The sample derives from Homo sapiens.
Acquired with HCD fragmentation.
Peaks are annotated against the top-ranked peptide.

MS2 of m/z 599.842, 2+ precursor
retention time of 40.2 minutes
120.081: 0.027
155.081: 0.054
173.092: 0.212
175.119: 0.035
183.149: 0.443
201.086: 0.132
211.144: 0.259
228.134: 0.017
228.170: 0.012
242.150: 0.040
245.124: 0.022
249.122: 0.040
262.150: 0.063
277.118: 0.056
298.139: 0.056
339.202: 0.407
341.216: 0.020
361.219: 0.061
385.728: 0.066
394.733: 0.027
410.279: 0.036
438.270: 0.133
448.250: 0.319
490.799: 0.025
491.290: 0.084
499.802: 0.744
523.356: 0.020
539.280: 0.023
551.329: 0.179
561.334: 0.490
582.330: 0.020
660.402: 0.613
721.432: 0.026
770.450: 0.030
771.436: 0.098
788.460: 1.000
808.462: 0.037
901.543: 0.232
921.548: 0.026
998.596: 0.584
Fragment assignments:
175.119 → y1
262.150 → y2
361.219 → y3
448.250 → y4
561.334 → y5
660.402 → y6
788.460 → y7
394.733 → y7^2
901.543 → y8
998.596 → y9
499.802 → y9^2
201.086 → b2
298.139 → b3
539.280 → b5
245.124 → y2-NH3
770.450 → y7-H2O
771.436 → y7-NH3
385.728 → y7-H2O^2
490.799 → y9-H2O^2
491.290 → y9-NH3^2
173.092 → a2
183.149 → int. PL-CO
211.144 → int. PL
228.134 → int. QV
242.150 → int. LQ
339.202 → int. PLQ
341.216 → int. LQV
438.270 → int. PLQV
Interpretation: AEPLQVLSVSR (confident)
PTMs: none
Elemental formula: C52H91N15O17
Matched intensity: 92%
Cleavages seen: 9 of 10
Protein match: Chymotrypsin-like protease CTRL-1 (CTRL, P40313)
Location: 96-106
Species: Homo sapiens
Precursor neutral mass: 1197.669 Da
Residues the ladder does not order: A1-E2